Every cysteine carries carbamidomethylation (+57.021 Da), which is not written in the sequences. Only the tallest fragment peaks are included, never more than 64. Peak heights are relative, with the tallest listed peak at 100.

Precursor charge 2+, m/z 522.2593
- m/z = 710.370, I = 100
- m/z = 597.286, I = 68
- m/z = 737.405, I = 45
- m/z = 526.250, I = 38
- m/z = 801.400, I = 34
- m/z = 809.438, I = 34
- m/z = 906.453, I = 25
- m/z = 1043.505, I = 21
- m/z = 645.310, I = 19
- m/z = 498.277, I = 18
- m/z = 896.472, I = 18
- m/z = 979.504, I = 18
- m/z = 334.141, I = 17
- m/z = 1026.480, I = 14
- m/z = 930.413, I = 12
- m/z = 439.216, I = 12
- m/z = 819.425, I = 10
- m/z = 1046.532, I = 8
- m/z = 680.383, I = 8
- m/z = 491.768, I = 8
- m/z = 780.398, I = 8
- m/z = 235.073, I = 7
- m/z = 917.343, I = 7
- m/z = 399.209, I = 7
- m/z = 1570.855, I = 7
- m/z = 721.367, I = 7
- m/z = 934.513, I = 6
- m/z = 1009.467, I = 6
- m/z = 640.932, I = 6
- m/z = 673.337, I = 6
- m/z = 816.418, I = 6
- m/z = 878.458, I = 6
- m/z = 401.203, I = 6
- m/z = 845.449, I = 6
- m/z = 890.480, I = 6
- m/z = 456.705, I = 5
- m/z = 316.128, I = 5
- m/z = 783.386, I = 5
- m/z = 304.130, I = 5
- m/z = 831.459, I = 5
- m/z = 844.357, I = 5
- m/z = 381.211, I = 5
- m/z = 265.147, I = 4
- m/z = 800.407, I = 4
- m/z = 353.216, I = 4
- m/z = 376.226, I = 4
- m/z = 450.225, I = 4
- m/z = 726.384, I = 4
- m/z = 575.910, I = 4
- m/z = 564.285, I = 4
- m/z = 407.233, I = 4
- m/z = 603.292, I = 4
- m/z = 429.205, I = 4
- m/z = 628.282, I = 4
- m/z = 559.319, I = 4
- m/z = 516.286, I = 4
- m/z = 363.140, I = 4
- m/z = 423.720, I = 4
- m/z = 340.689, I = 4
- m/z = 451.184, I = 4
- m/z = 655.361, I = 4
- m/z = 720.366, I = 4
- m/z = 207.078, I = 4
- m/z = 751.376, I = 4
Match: M(ox)SVLASYEK
Posterior probability: 0.99
Modifications: oxidation on M1
Precursor mass error: +3.4 ppm
Bonds covered: 6 of 8
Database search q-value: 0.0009
Observed mass: 1042.504 Da
Peak assignments:
- m/z = 710.370, I = 100, annotation = y(6)
- m/z = 597.286, I = 68, annotation = y(5)
- m/z = 737.405, I = 45, annotation = none
- m/z = 526.250, I = 38, annotation = y(4)
- m/z = 801.400, I = 34, annotation = none
- m/z = 809.438, I = 34, annotation = y(7)
- m/z = 906.453, I = 25, annotation = none
- m/z = 1043.505, I = 21, annotation = precursor
- m/z = 645.310, I = 19, annotation = none
- m/z = 498.277, I = 18, annotation = none
- m/z = 896.472, I = 18, annotation = y(8)
- m/z = 979.504, I = 18, annotation = none
- m/z = 334.141, I = 17, annotation = b(3)
- m/z = 1026.480, I = 14, annotation = none
- m/z = 930.413, I = 12, annotation = none
- m/z = 439.216, I = 12, annotation = y(3)
- m/z = 819.425, I = 10, annotation = none
- m/z = 1046.532, I = 8, annotation = none
- m/z = 680.383, I = 8, annotation = none
- m/z = 491.768, I = 8, annotation = none
- m/z = 780.398, I = 8, annotation = none
- m/z = 235.073, I = 7, annotation = b(2)
- m/z = 917.343, I = 7, annotation = none
- m/z = 399.209, I = 7, annotation = none
- m/z = 1570.855, I = 7, annotation = none
- m/z = 721.367, I = 7, annotation = none
- m/z = 934.513, I = 6, annotation = none
- m/z = 1009.467, I = 6, annotation = none
- m/z = 640.932, I = 6, annotation = none
- m/z = 673.337, I = 6, annotation = none
- m/z = 816.418, I = 6, annotation = none
- m/z = 878.458, I = 6, annotation = y(8)-H2O
- m/z = 401.203, I = 6, annotation = none
- m/z = 845.449, I = 6, annotation = none
- m/z = 890.480, I = 6, annotation = none
- m/z = 456.705, I = 5, annotation = none
- m/z = 316.128, I = 5, annotation = b(3)-H2O
- m/z = 783.386, I = 5, annotation = none
- m/z = 304.130, I = 5, annotation = none
- m/z = 831.459, I = 5, annotation = none
- m/z = 844.357, I = 5, annotation = none
- m/z = 381.211, I = 5, annotation = none
- m/z = 265.147, I = 4, annotation = none
- m/z = 800.407, I = 4, annotation = none
- m/z = 353.216, I = 4, annotation = none
- m/z = 376.226, I = 4, annotation = none
- m/z = 450.225, I = 4, annotation = none
- m/z = 726.384, I = 4, annotation = none
- m/z = 575.910, I = 4, annotation = none
- m/z = 564.285, I = 4, annotation = none
- m/z = 407.233, I = 4, annotation = none
- m/z = 603.292, I = 4, annotation = none
- m/z = 429.205, I = 4, annotation = none
- m/z = 628.282, I = 4, annotation = none
- m/z = 559.319, I = 4, annotation = none
- m/z = 516.286, I = 4, annotation = none
- m/z = 363.140, I = 4, annotation = none
- m/z = 423.720, I = 4, annotation = none
- m/z = 340.689, I = 4, annotation = none
- m/z = 451.184, I = 4, annotation = ASYE internal
- m/z = 655.361, I = 4, annotation = none
- m/z = 720.366, I = 4, annotation = none
- m/z = 207.078, I = 4, annotation = a(2)
- m/z = 751.376, I = 4, annotation = none

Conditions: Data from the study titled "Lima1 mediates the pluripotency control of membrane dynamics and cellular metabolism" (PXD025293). The material is from Mus musculus. Recorded for this sample: treatment: proximity-dependent biotinylation of Lima1 interactors; extract: anti-biotin antibody enrichment of biotinylated peptides. Peptides were produced with trypsin as the protease. Acquisition was done on timsTOF Pro. These are deconvoluted peaks, so an ion of higher charge, the precursor included, can appear at its 1+ m/z.